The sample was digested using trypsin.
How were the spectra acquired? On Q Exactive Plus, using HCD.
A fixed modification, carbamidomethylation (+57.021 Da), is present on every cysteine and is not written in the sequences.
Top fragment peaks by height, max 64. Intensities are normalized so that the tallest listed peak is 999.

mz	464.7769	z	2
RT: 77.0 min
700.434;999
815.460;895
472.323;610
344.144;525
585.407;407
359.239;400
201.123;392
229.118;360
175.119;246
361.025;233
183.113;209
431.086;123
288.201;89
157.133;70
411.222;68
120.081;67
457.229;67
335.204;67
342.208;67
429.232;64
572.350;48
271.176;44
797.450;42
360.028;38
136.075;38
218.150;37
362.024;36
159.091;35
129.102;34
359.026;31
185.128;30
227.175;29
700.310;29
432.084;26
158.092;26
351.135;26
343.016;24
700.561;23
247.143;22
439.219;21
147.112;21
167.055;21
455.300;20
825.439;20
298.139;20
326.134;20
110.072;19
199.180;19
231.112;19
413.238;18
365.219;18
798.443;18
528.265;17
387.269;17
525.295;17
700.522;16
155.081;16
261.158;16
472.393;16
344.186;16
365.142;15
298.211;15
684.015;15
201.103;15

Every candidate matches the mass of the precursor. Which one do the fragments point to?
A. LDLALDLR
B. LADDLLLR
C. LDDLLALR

Best fit: C

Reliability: 99%
Identified fragments: [(157.133, "internal LA-CO"), (158.092, "y1-NH3"), (175.119, "y1"), (185.128, "internal LA"), (199.180, "internal LL-CO"), (201.123, "a2"), (227.175, "internal LL"), (229.118, "b2"), (271.176, "y2-NH3"), (288.201, "y2"), (298.211, "internal LLA"), (326.134, "b3-H2O"), (344.144, "b3"), (359.239, "y3"), (413.238, "internal DLLA"), (429.232, "a4"), (439.219, "b4-H2O"), (455.300, "y4-NH3"), (457.229, "b4"), (472.323, "y4"), (585.407, "y5"), (700.434, "y6"), (797.450, "y7-H2O"), (815.460, "y7")]